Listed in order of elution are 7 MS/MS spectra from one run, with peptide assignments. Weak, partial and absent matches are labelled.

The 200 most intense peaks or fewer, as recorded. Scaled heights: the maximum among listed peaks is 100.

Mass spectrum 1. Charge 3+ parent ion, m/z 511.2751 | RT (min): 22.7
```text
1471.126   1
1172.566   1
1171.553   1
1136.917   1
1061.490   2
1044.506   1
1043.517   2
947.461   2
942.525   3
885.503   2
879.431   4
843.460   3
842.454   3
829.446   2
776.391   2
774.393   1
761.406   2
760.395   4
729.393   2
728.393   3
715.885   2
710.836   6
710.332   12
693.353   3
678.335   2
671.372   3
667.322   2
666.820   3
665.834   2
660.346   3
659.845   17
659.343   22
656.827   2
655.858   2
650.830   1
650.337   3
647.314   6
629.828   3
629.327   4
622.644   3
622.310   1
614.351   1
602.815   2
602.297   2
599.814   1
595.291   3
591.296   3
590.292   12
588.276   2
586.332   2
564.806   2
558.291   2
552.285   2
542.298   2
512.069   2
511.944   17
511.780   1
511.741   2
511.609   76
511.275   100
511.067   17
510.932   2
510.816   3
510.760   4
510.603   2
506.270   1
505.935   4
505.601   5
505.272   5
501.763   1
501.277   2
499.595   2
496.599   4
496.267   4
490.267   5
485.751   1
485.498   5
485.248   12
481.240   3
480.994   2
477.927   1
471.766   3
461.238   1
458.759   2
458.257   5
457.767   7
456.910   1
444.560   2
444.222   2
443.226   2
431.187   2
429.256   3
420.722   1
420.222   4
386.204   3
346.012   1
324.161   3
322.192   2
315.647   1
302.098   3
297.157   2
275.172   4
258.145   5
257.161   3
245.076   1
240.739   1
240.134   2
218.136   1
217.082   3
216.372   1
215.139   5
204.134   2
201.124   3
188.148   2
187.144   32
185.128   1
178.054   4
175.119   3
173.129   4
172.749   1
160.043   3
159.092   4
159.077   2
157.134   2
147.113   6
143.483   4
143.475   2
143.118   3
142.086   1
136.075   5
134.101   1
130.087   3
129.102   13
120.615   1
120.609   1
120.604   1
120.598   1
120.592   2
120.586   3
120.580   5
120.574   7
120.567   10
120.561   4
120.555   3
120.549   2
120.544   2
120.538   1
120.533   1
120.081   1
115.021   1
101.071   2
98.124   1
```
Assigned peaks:
  101.07 immonium Q
  129.10 y(1)-H2O
  130.09 y(1)-NH3
  147.11 y(1)
  159.09 immonium W
  187.14 a(2)
  188.15 a(2) M+1
  215.14 b(2)
  257.16 y(2)-H2O
  258.15 y(2)-NH3
  275.17 y(2)
  322.19 b(5)++
  386.20 y(3)-H2O
  471.77 b(8)++
  505.27 p-H2O+++
  511.28 p+++
  511.61 p+++ M+1
  511.94 p+++ M+2
  558.29 KKD(+57.02)E internal
  564.81 b(9)++
  590.29 y(4)
  591.30 y(4) M+1
  595.29 y(9)++
  629.33 b(10)++
  629.83 b(10)++ M+1
  650.34 y(10)-H2O++
  650.83 y(10)-NH3++
  659.34 y(10)++
  659.85 y(10)++ M+1
  660.35 y(10)++ M+2
  693.35 b(11)++
  715.89 y(11)++
  760.40 y(6)
  761.41 y(6) M+1
  829.45 b(7)
  942.53 b(8)
  1061.49 y(8)
What it could be: {"TIKKD(+57.02)EGIWEQK": 0.45, "TIKKDE(+57.02)GIWEQK": 0.15, "TIKK(+57.02)DEGIWEQK": 0.10}
These differ only in where the modification sits.
Neutral mass: 1530.803 Da

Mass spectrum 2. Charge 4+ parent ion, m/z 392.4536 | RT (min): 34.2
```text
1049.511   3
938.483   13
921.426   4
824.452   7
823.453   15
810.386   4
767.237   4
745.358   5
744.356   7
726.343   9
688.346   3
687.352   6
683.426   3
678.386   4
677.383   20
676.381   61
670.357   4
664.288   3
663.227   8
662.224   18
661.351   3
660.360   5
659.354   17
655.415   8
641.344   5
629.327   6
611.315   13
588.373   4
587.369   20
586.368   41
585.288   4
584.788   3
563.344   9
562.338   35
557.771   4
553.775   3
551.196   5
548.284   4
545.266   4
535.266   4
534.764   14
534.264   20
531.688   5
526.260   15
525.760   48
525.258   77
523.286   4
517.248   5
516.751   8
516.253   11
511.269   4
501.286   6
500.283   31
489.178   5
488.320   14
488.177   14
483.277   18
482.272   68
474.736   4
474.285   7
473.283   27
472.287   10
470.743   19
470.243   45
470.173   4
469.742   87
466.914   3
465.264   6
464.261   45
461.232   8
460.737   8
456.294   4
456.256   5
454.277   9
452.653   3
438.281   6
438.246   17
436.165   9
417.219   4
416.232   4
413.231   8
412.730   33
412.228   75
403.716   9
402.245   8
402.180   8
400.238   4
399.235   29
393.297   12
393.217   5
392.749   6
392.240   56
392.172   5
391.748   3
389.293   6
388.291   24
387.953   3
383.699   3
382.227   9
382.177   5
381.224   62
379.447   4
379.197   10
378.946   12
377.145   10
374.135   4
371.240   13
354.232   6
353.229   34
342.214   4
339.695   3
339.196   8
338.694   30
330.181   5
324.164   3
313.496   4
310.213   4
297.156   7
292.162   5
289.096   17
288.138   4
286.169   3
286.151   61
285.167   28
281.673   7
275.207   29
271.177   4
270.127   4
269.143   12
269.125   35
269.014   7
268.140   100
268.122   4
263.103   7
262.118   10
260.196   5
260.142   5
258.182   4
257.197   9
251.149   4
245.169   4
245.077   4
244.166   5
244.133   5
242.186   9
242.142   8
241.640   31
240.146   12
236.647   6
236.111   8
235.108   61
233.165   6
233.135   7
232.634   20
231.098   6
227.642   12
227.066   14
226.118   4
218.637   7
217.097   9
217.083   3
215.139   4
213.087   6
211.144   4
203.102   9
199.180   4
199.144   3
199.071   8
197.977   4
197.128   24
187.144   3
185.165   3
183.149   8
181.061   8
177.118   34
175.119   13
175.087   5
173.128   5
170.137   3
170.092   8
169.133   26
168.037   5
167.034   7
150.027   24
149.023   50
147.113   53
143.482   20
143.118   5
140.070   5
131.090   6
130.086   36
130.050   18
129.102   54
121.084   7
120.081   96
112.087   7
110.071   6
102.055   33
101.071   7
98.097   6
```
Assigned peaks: no assignments
What it could be: unknown
Neutral mass: 1565.785 Da

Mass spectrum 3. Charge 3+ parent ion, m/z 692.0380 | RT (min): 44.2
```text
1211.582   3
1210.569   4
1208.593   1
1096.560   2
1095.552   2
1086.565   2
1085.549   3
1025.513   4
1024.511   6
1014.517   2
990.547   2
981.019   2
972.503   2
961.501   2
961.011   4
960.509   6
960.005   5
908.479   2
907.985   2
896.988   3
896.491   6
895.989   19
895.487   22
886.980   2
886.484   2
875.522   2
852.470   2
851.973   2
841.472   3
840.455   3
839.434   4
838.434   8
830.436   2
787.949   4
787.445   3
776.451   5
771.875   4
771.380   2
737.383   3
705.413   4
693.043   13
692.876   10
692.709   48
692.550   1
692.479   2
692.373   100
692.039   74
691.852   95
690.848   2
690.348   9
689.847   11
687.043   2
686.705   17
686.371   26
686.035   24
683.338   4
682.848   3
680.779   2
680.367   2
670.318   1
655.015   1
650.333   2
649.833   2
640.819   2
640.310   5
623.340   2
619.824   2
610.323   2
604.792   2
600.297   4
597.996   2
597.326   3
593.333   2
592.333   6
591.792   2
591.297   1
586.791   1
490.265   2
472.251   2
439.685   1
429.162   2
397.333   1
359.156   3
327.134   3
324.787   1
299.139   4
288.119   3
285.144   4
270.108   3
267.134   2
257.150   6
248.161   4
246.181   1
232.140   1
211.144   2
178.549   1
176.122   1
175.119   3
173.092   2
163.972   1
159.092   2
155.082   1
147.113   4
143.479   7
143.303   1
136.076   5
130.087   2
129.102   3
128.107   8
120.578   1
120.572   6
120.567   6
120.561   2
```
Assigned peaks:
  128.11 a(1)
  129.10 y(1)-H2O
  130.09 y(1)-NH3
  147.11 y(1)
  248.16 y(2)
  257.15 a(2)
  267.13 b(2)-H2O
  285.14 b(2)
  591.30 b(10)-H2O++
  591.79 b(10)-NH3++
  592.33 y(6)
  593.33 y(6) M+1
  597.33 y(17)+++
  600.30 b(10)++
  649.83 b(11)++
  650.33 b(11)++ M+1
  686.04 p-H2O+++
  686.37 p-H2O+++ M+1
  686.71 p-H2O+++ M+2
  687.04 p-H2O+++ M+3
  692.04 p+++
  692.37 p+++ M+1
  692.71 p+++ M+2
  693.04 p+++ M+3
  705.41 y(7)
  776.45 y(8)
  787.45 y(15)++
  787.95 y(15)++ M+1
  851.97 y(16)++
  852.47 y(16)++ M+1
  875.52 y(9)
  886.48 y(17)-H2O++
  886.98 y(17)-NH3++
  895.49 y(17)++
  895.99 y(17)++ M+1
  896.49 y(17)++ M+2
  896.99 y(17)++ M+3
  960.01 y(18)++
  960.51 y(18)++ M+1
  961.01 y(18)++ M+2
  990.55 y(10)
What it could be: {"(+42.01)-IESEGLRKEDVAIGSSITK": 0.80}
Neutral mass: 2073.092 Da

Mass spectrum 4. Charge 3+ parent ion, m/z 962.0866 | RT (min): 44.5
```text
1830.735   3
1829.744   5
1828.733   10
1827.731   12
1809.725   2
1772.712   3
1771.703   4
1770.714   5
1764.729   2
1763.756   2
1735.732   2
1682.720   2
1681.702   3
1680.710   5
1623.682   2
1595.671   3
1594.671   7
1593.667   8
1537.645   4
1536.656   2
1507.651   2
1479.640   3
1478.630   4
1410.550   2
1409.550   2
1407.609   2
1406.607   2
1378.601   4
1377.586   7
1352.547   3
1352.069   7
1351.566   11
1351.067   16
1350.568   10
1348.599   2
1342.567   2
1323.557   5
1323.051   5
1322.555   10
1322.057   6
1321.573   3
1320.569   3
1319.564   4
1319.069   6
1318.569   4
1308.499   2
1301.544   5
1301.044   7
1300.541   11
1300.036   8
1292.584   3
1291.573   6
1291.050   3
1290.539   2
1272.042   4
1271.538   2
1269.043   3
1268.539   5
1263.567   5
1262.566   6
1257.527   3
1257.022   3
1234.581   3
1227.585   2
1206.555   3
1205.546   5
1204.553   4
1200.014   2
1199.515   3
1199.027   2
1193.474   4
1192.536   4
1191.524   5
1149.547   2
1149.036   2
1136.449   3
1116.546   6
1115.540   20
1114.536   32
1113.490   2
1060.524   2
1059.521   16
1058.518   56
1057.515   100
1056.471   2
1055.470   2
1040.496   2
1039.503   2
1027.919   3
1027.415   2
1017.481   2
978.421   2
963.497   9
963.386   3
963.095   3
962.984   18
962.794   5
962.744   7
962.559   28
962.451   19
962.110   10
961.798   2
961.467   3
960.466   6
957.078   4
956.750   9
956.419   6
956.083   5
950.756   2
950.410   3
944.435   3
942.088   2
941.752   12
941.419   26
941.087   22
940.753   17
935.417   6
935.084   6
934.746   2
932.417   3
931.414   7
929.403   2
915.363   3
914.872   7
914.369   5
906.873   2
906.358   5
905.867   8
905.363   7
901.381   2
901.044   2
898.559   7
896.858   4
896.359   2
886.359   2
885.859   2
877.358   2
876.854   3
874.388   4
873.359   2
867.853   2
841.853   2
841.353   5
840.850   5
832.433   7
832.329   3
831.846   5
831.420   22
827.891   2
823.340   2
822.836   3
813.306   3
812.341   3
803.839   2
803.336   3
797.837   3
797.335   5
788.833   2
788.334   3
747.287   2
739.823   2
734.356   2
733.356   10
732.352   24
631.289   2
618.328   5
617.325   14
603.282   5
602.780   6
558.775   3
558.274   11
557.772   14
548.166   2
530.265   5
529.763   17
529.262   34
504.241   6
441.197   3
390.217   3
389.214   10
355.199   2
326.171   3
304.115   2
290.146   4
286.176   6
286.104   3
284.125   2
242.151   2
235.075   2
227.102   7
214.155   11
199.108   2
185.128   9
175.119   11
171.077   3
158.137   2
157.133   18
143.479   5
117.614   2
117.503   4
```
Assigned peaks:
  157.13 a(2)
  158.14 a(2) M+1
  175.12 y(1)
  185.13 b(2)
  199.11 PE-CO internal
  227.10 PE internal
  235.08 SM(+15.99) internal
  286.10 TSD-H2O internal
  286.18 b(3)
  290.15 y(2)
  304.12 TSD internal
  326.17 PEV internal
  355.20 b(4)-H2O
  389.21 y(3)
  390.22 y(3) M+1
  441.20 PEVD internal
  504.24 y(4)
  529.26 y(9)++
  529.76 y(9)++ M+1
  530.27 y(9)++ M+2
  602.78 y(10)++
  603.28 y(10)++ M+1
  617.33 y(5)
  618.33 y(5) M+1
  732.35 y(6)
  733.36 y(6) M+1
  734.36 y(6) M+2
  739.82 b(13)++
  788.33 b(14)-H2O++
  788.83 b(14)-H2O++ M+1
  797.34 b(14)++
  797.84 b(14)++ M+1
  803.34 y(14)-NH3++
  803.84 y(14)-NH3++ M+1
  831.42 y(7)
  831.85 b(15)-H2O++
  832.33 b(15)-NH3++
  840.85 b(15)++
  841.35 b(15)++ M+1
  841.85 b(15)++ M+2
  905.36 b(16)-H2O++
  905.87 b(16)-H2O++ M+1
  914.37 b(16)++
  914.87 b(16)++ M+1
  931.41 b(8)
  932.42 b(8) M+1
  940.75 p-CH4SO+++
  941.09 p-CH4SO+++ M+1
  941.42 p-CH4SO+++ M+2
  941.75 p-CH4SO+++ M+3
  956.08 p-H2O+++
  956.42 p-H2O+++ M+1
  956.75 p-H2O+++ M+2
  957.08 p-H2O+++ M+3
  960.47 y(8)
  961.47 y(8) M+1
  1027.42 b(18)++
  1027.92 b(18)++ M+1
  1039.50 y(9)-H2O
  1055.47 y(18)++
  1057.52 y(9)
  1058.52 y(9) M+1
  1059.52 y(9) M+2
  1060.52 y(9) M+3
  1191.52 b(10)
  1192.54 b(10) M+1
  1204.55 y(10)
  1227.59 y(11)-CH4SO
  1262.57 b(11)
  1263.57 b(11) M+1
  1291.57 y(11)
  1292.58 y(11) M+1
  1300.04 y(22)++
  1300.54 y(22)++ M+1
  1301.04 y(22)++ M+2
  1301.54 y(22)++ M+3
  1318.57 y(23)-CH4SO++
  1319.07 y(23)-CH4SO++ M+1
  1319.56 y(23)-CH4SO++ M+2
  1350.57 y(23)++
  1351.07 y(23)++ M+1
  1351.57 y(23)++ M+2
  1352.07 y(23)++ M+3
  1377.59 b(12)
  1378.60 b(12) M+1
  1406.61 y(12)
  1407.61 y(12) M+1
  1478.63 b(13)
  1479.64 b(13) M+1
  1507.65 y(13)
  1593.67 b(14)
  1594.67 b(14) M+1
  1595.67 b(14) M+2
  1680.71 b(15)
  1681.70 b(15) M+1
  1682.72 b(15) M+2
  1809.73 b(16)-H2O
  1827.73 b(16)
  1828.73 b(16) M+1
  1829.74 b(16) M+2
  1830.74 b(16) M+3
What it could be: {"ALTSDDD(+57.02)RPYADTDSM(+15.99)PEVDLDVDR": 0.25, "ALTSDD(+57.02)DRPYADTDSM(+15.99)PEVDLDVDR": 0.25, "ALTSD(+57.02)DDRPYADTDSM(+15.99)PEVDLDVDR": 0.25}
These differ only in where the modification sits.
Neutral mass: 2883.238 Da

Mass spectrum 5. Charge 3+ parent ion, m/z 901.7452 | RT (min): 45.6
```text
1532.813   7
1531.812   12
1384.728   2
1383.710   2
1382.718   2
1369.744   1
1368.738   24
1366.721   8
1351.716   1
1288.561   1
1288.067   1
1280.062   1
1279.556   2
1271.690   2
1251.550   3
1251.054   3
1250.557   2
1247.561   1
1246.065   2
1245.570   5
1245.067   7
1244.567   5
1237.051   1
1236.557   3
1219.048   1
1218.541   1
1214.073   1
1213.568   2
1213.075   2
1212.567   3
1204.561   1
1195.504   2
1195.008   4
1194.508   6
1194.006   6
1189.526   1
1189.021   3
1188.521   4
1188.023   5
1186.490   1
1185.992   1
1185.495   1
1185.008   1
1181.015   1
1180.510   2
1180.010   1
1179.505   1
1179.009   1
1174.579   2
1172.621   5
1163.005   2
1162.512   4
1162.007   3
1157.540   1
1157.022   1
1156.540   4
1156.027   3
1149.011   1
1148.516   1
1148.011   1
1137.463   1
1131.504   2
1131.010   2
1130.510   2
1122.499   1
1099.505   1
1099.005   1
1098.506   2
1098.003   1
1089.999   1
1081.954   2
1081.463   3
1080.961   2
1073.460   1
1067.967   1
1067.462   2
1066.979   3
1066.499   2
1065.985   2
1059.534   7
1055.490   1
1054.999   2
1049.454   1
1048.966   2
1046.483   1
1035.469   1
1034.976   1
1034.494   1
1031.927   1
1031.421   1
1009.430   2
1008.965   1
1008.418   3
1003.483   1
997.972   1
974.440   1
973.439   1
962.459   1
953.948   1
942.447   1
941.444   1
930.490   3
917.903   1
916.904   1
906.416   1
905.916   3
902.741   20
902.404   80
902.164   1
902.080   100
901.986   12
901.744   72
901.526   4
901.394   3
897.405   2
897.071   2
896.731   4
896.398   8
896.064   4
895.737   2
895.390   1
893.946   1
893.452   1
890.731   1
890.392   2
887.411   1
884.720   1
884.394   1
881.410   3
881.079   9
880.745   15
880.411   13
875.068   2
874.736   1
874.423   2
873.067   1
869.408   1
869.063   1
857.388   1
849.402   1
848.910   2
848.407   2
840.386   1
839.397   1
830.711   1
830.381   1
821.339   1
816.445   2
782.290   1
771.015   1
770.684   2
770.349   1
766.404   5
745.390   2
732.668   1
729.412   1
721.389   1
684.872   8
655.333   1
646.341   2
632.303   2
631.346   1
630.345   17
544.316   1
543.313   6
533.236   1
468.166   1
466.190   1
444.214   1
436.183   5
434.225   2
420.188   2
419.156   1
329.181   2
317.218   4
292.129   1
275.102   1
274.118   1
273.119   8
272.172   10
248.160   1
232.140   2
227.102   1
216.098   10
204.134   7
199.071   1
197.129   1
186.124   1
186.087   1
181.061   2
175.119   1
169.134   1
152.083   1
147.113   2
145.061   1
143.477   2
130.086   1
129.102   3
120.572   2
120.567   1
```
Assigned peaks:
  129.10 y(1)-H2O
  130.09 y(1)-NH3
  147.11 y(1)
  186.12 y(2)-H2O
  199.07 b(2)-NH3
  204.13 y(2)
  216.10 b(2)
  317.22 y(3)
  329.18 b(3)
  444.21 b(4)
  543.31 y(5)
  544.32 y(5) M+1
  655.33 y(11)++
  839.40 y(14)-H2O++
  848.41 y(14)++
  848.91 y(14)++ M+1
  880.41 p-CH4SO+++
  880.75 p-CH4SO+++ M+1
  881.08 p-CH4SO+++ M+2
  881.41 p-CH4SO+++ M+3
  895.74 p-H2O+++
  896.06 p-NH3+++
  896.40 p-NH3+++ M+1
  896.73 p-NH3+++ M+2
  897.07 p-NH3+++ M+3
  901.74 p+++
  902.08 p+++ M+1
  905.92 y(15)++
  906.42 y(15)++ M+1
  953.95 y(16)-NH3++
  962.46 y(16)++
  997.97 y(17)++
  1008.42 b(9)
  1031.42 b(17)++
  1031.93 b(17)++ M+1
  1046.48 y(18)-NH3++
  1055.00 y(18)++
  1080.96 b(18)++
  1081.46 b(18)++ M+1
  1098.51 y(19)-CH4SO++
  1099.01 y(19)-CH4SO++ M+1
  1099.51 y(19)-CH4SO++ M+2
  1130.51 y(19)++
  1131.01 y(19)++ M+1
  1131.50 y(19)++ M+2
  1137.46 b(10)
  1156.03 y(20)-CH4SO++
  1179.01 y(20)-H2O++
  1179.51 y(20)-NH3++
  1180.01 y(20)-NH3++ M+1
  1180.51 y(20)-NH3++ M+2
  1181.02 y(20)-NH3++ M+3
  1185.01 b(20)-H2O++
  1185.50 b(20)-NH3++
  1185.99 b(20)-NH3++ M+1
  1186.49 b(20)-NH3++ M+2
  1188.02 y(20)++
  1188.52 y(20)++ M+1
  1189.02 y(20)++ M+2
  1189.53 y(20)++ M+3
  1194.01 b(20)++
  1194.51 b(20)++ M+1
  1195.01 b(20)++ M+2
  1195.50 b(20)++ M+3
  1212.57 y(21)-CH4SO++
  1213.08 y(21)-CH4SO++ M+1
  1213.57 y(21)-CH4SO++ M+2
  1214.07 y(21)-CH4SO++ M+3
  1244.57 y(21)++
  1245.07 y(21)++ M+1
  1245.57 y(21)++ M+2
  1246.07 y(21)++ M+3
  1250.56 b(21)++
  1251.05 b(21)++ M+1
  1251.55 b(21)++ M+2
What it could be: {"SQLDENAIDEQESYRNM(+15.99)VPEIGK plus a sodium ion in place of a proton (+21.982 Da), site not determined": 0.90}
Neutral mass: 2702.214 Da

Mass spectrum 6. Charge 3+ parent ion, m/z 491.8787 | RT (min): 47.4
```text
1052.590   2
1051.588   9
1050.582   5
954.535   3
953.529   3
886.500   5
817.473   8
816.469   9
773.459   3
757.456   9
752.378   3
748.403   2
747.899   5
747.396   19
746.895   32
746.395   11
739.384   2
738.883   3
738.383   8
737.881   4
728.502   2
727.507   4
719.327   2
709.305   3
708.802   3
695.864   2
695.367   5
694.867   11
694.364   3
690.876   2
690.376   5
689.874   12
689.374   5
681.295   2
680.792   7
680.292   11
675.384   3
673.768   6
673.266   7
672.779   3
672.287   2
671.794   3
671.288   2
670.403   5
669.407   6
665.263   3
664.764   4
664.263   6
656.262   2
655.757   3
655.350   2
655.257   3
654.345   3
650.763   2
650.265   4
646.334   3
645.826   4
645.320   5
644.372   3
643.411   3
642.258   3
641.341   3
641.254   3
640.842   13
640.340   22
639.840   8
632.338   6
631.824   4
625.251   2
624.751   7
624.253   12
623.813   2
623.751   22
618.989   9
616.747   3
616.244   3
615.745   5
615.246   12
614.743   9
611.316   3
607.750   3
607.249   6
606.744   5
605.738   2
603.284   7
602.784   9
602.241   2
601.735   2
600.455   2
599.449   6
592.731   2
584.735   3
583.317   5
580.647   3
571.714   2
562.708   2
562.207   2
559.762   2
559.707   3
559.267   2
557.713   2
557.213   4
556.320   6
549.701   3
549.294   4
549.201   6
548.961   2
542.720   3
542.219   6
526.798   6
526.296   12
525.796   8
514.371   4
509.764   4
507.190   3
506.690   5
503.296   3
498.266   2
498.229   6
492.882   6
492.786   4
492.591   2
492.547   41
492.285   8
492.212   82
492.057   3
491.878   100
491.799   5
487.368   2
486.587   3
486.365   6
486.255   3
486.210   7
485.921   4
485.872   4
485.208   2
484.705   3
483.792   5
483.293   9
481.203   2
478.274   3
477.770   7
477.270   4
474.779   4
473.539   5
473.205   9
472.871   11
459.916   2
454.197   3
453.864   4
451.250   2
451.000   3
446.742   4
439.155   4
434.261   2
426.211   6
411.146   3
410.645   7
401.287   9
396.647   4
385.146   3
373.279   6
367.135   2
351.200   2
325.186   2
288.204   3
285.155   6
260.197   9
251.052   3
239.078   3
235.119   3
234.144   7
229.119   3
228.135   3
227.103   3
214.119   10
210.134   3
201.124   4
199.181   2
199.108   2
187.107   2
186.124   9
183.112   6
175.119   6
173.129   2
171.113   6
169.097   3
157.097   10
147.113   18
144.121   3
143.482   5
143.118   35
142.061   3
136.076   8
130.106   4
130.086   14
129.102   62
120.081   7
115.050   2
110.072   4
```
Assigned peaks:
  115.05 b(2)
  120.08 immonium F
  129.10 y(1)-H2O
  130.09 y(1)-NH3
  130.11 y(1)-H2O M+1
  136.08 immonium Y
  147.11 y(1)
  228.14 b(3)
  234.14 y(2)
  434.26 y(4)
  453.86 y(11)+++
  454.20 y(11)+++ M+1
  472.87 y(12)+++
  473.21 y(12)+++ M+1
  473.54 y(12)+++ M+2
  484.71 y(8)++
  485.21 y(8)++ M+1
  485.87 p-H2O+++
  491.88 p+++
  492.21 p+++ M+1
  492.55 p+++ M+2
  492.88 p+++ M+3
  542.22 y(9)++
  542.72 y(9)++ M+1
  614.74 y(10)-H2O++
  615.25 y(10)-H2O++ M+1
  615.75 y(10)-H2O++ M+2
  616.24 y(10)-H2O++ M+3
  623.75 y(10)++
  624.25 y(10)++ M+1
  624.75 y(10)++ M+2
  625.25 y(10)++ M+3
  654.35 y(6)
  655.35 y(6) M+1
  671.29 y(11)-H2O++
  671.79 y(11)-H2O++ M+1
  680.29 y(11)++
  680.79 y(11)++ M+1
  681.30 y(11)++ M+2
  708.80 y(12)++
  709.31 y(12)++ M+1
What it could be: {"GGLYDFEGYTVSK + a calcium ion in place of two protons (+37.947 Da) (site open)": 0.90}
Neutral mass: 1472.614 Da

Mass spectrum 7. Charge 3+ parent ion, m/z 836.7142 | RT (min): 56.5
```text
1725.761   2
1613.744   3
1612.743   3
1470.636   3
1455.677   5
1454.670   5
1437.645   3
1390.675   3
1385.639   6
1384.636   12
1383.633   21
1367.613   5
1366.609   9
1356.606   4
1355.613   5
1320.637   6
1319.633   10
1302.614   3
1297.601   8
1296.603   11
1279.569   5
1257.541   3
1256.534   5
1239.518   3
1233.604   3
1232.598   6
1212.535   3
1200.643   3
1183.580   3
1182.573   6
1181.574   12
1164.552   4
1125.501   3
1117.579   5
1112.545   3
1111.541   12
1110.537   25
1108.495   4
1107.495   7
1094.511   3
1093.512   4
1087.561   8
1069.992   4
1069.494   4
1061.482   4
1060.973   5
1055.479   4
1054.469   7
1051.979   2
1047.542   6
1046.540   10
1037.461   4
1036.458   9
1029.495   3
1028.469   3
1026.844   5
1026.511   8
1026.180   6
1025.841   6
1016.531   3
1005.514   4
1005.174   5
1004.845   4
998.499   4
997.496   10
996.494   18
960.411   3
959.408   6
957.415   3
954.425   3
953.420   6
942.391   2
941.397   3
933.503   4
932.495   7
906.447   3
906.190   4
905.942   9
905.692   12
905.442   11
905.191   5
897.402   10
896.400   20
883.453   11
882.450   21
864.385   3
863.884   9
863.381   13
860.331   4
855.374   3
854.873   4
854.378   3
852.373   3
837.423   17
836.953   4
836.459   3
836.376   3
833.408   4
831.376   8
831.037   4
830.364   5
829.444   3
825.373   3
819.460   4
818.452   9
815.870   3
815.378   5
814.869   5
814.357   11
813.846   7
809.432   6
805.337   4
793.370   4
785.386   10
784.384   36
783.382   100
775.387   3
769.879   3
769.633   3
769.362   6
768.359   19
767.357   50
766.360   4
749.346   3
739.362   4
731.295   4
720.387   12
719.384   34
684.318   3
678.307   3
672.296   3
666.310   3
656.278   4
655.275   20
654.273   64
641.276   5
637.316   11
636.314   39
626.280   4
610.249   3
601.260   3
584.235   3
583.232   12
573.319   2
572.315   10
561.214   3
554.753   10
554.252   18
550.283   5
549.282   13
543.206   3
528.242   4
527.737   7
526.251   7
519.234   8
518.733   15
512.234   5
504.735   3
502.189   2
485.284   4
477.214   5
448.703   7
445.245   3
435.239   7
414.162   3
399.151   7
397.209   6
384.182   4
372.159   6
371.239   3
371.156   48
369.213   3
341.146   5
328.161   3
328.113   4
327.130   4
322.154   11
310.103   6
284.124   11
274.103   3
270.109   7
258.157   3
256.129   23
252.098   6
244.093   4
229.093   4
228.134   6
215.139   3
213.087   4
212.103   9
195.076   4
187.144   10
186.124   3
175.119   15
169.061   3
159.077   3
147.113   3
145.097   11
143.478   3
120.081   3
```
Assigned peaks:
  120.08 immonium F
  159.08 GT internal
  175.12 y(1)
  213.09 DP internal
  228.13 a(2)
  229.09 NN internal
  244.09 QD internal
  256.13 b(2)
  258.16 y(2)-CH4SO
  274.10 ASD internal
  284.12 PDA internal
  322.15 y(2)
  328.11 DPD internal
  328.16 NNV internal
  341.15 QDP internal
  371.16 b(3)
  371.24 y(3)-CH4SO
  372.16 b(3) M+1
  397.21 PDAI internal
  399.15 DPDA internal
  435.24 y(3)
  485.28 y(4)-CH4SO
  526.25 PDAIE internal
  549.28 y(4)
  550.28 y(4) M+1
  572.32 y(5)-CH4SO
  573.32 y(5)-CH4SO M+1
  583.23 b(5)
  584.24 b(5) M+1
  626.28 a(6)
  636.31 y(5)
  637.32 y(5) M+1
  654.27 b(6)
  655.28 b(6) M+1
  656.28 b(6) M+2
  719.38 y(6)-CH4SO
  720.39 y(6)-CH4SO M+1
  739.36 a(7)
  749.35 b(7)-H2O
  766.36 y(6)-NH3
  767.36 b(7)
  768.36 b(7) M+1
  769.36 b(7) M+2
  783.38 y(6)
  784.38 y(6) M+1
  785.39 y(6) M+2
  815.38 p-CH4SO+++
  818.45 y(7)-CH4SO
  819.46 y(7)-CH4SO M+1
  831.04 p-NH3+++
  831.38 p-NH3+++ M+1
  882.45 y(7)
  883.45 y(7) M+1
  896.40 b(8)
  897.40 b(8) M+1
  932.50 y(8)-CH4SO
  933.50 y(8)-CH4SO M+1
  953.42 b(9)
  954.43 b(9) M+1
  996.49 y(8)
  997.50 y(8) M+1
  998.50 y(8) M+2
  1036.46 b(10)-H2O
  1037.46 b(10)-H2O M+1
  1046.54 y(9)-CH4SO
  1047.54 y(9)-CH4SO M+1
  1054.47 b(10)
  1055.48 b(10) M+1
  1060.97 y(20)-NH3++
  1061.48 y(20)-NH3++ M+1
  1069.49 y(20)++
  1069.99 y(20)++ M+1
  1093.51 y(9)-NH3
  1094.51 y(9)-NH3 M+1
  1107.50 b(11)-H2O
  1108.50 b(11)-H2O M+1
  1110.54 y(9)
  1111.54 y(9) M+1
  1112.55 y(9) M+2
  1117.58 y(10)-CH4SO
  1125.50 b(11)
  1164.55 y(10)-NH3
  1181.57 y(10)
  1182.57 y(10) M+1
  1183.58 y(10) M+2
  1212.54 b(12)
  1232.60 y(11)-CH4SO
  1233.60 y(11)-CH4SO M+1
  1279.57 y(11)-NH3
  1296.60 y(11)
  1297.60 y(11) M+1
  1319.63 y(12)-CH4SO
  1320.64 y(12)-CH4SO M+1
  1366.61 y(12)-NH3
  1367.61 y(12)-NH3 M+1
  1383.63 y(12)
  1384.64 y(12) M+1
  1385.64 y(12) M+2
  1390.68 y(13)-CH4SO
  1437.65 y(13)-NH3
  1454.67 y(13)
  1455.68 y(13) M+1
  1612.74 y(15)
  1613.74 y(15) M+1
  1725.76 b(17)
What it could be: {"(+26.02)-TQDPDAIEGTASDANNVFSNLM(+15.99)R": 0.85}
Calculated mass: 2507.1234 Da
Neutral mass: 2507.121 Da

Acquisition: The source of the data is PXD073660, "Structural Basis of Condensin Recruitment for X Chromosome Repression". The sample was sourced from Caenorhabditis elegans. Recombinant proteins cross-linked with 0.5 mM BS3, cross-linked bands excised from SDS-PAGE, in-gel trypsin digest; Vanquish Neo with 50 cm µPAC Neo column, 60 min gradient; Orbitrap Ascend DDA, stepped HCD. Conditions of this sample: treatment: BS3 cross-linking; dose: 0.5 mM BS3; extract: in-gel trypsin digest of cross-linked bands. Proteolysis was carried out with trypsin. Mass spectrometer used: Orbitrap Ascend.